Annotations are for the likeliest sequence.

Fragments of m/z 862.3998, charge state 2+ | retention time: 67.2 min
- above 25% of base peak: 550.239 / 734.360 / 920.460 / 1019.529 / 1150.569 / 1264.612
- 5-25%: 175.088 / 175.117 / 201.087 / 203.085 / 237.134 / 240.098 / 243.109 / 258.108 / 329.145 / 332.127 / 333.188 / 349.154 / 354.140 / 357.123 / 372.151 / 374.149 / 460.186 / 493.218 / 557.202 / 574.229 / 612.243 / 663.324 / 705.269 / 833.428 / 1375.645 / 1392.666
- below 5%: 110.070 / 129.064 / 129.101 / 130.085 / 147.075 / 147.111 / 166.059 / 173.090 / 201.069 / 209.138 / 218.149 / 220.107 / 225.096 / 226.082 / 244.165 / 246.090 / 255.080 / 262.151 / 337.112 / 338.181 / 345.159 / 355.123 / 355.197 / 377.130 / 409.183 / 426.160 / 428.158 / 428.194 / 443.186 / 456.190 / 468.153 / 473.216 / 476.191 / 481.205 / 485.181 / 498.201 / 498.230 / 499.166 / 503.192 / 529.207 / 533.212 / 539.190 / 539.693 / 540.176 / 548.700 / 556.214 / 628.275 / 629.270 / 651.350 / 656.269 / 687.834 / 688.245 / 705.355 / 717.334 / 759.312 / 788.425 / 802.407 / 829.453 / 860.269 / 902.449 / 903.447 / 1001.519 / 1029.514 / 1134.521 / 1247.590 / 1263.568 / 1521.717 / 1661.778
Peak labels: 175.117 y(1), 262.151 y(2), 333.188 y(3), 493.218 y(4), 550.239 y(5), 663.324 y(6), 734.360 y(7), 833.428 y(8), 920.460 y(9), 1019.529 y(10), 1150.569 y(11), 1264.612 y(12), 1392.666 y(13), 1521.717 y(14), 203.085 b(2), 332.127 b(3), 460.186 b(4), 574.229 b(5), 705.269 b(6), 476.191 y(4)-17, 533.212 y(5)-17, 717.334 y(7)-17, 902.449 y(9)-18, 1001.519 y(10)-18, 1247.590 y(12)-17, 1375.645 y(13)-17, 687.834 y(13)-18^2, 556.214 b(5)-18, 557.202 b(5)-17, 688.245 b(6)-17, 175.088 a(2), 173.090 internal AE-28, 201.087 internal AE, 240.098 internal EQ-18, 243.109 internal QN, 246.090 internal NM, 258.108 internal EQ, 329.145 internal AEQ, 345.159 internal NMV, 354.140 internal EQN-18, 372.151 internal EQN, 374.149 internal QNM, 443.186 internal AEQN, 473.216 internal QNMV, 503.192 internal EQNM, 903.447 y(9)-18 M+1
Call: MAEQNMVSVALGC(cam)ASR
Estimated confidence: confident, 99%
Next best: none
Mods: carbamidomethylation on C13
Elemental formula: C68H118N22O24S3
Monoisotopic mass: 1722.7851 Da
Mass error: -0.1 ppm
Intensity explained: 77%
Organism: Homo sapiens
Neutral mass: 1722.785 Da

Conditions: The biological source of the sample is Homo sapiens. Sample details: clinical group: histologically normal; time: adult; material: testis; extract: basic reversed-phase peptide fractionation; method: basic reversed-phase fractionation, LTQ Orbitrap Elite; fraction: 20. Fragmentation was done with HCD.